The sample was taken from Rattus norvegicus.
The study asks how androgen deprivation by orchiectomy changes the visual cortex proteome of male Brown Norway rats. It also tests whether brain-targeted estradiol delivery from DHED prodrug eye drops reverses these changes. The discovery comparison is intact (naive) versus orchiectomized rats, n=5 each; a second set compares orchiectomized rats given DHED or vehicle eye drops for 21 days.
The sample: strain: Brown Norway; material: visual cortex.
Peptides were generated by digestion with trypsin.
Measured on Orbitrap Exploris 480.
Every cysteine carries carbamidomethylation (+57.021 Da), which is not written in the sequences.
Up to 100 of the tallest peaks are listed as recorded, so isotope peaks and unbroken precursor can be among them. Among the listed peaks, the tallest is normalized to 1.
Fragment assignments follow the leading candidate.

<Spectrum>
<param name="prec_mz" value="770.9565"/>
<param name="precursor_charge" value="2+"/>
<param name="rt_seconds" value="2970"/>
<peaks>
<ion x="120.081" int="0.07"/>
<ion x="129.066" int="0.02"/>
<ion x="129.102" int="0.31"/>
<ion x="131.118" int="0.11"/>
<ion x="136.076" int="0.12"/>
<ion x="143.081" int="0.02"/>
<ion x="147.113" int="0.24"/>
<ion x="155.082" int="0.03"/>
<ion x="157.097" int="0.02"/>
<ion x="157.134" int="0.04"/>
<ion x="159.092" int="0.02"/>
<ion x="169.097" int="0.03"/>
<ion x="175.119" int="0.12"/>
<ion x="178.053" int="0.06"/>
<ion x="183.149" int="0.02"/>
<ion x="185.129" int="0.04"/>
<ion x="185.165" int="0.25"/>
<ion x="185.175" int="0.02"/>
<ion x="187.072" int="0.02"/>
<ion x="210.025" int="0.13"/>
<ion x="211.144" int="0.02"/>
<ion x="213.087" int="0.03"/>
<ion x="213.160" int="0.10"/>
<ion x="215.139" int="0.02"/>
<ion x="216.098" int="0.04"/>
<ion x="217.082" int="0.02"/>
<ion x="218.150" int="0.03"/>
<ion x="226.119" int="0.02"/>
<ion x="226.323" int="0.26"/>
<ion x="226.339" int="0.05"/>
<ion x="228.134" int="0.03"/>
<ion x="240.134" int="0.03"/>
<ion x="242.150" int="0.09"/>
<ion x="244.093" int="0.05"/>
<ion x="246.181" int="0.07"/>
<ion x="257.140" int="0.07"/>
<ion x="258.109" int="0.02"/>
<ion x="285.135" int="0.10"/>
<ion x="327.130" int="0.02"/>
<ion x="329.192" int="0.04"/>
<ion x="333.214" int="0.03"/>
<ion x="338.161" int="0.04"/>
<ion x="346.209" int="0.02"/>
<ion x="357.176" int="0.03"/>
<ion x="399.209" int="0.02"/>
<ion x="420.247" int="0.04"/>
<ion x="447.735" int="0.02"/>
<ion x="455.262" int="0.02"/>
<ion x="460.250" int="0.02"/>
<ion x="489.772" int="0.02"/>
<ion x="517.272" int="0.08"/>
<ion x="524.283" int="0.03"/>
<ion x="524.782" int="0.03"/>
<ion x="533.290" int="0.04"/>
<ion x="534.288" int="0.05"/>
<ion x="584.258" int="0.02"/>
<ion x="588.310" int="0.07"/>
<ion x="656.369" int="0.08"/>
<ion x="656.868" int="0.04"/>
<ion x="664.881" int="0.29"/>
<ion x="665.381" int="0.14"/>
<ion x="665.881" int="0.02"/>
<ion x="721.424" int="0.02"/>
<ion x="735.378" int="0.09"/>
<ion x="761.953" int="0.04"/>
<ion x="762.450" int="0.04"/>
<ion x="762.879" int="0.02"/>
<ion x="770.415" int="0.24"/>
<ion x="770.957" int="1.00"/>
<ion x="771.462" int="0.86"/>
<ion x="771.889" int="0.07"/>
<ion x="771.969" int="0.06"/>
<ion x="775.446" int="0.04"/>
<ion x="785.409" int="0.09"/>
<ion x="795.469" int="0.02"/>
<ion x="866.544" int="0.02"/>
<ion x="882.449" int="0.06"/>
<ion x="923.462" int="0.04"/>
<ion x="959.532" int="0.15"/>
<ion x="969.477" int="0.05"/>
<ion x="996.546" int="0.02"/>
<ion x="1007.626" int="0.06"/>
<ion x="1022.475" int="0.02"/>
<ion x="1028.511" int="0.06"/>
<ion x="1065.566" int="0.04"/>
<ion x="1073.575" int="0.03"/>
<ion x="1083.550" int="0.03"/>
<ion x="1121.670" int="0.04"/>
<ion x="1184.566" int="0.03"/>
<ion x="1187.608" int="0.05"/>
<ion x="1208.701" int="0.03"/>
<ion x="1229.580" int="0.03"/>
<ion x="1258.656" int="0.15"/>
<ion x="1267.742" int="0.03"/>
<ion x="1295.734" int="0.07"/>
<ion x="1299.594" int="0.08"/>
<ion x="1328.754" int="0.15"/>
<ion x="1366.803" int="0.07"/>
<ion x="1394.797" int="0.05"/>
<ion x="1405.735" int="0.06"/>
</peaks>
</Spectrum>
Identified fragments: {"147.113": "y1 +K", "246.181": "y2 +V", "333.214": "y3 +S", "420.247": "y4 +S", "534.288": "y5 +N", "1328.754": "y12", "664.881": "y12^2", "721.424": "y13^2 +I", "213.160": "b2 +VI", "795.469": "b7", "1007.626": "b9 +VL", "1121.670": "b10 +N", "1208.701": "b11 +S", "1295.734": "b12 +S", "1394.797": "b13 +V", "129.102": "y1-H2O", "656.369": "y12-NH3^2", "185.165": "a2", "1267.742": "a12", "1366.803": "a13", "761.953": "p-H2O^2", "770.957": "p^2", "656.868": "y12-NH3^2+i", "665.381": "y12^2+i", "665.881": "y12^2+2i", "762.450": "p-H2O^2+i", "771.462": "p^2+i", "771.969": "p^2+2i"}
Sequences that fit:
#1 VIPLRESVLNSSVK (99%)
Mods: none | Monoisotopic mass: 1539.8984 Da | Error: +0.0 ppm | Share of listed intensity explained: 53% | Backbone bonds with an ion: 8 of 13 | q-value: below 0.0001 | Source protein: CAP-Gly domain-containing linker protein 2 (Clip2, O55156) | Organism: Rattus norvegicus | Observed mass: 1539.898 Da | Residues the ladder does not order: P3-S7, V8-L9
Apparently also in the isolation window: LQDTNSFFAGNQAK (2+, m/z 770.87): y2 218.150, b2 242.150, y3 346.209, b3 357.176, y4 460.250, y5 517.272, y6 588.310, y7 735.378, y8 882.449, y9 969.477, y11 1184.566, y12 1299.594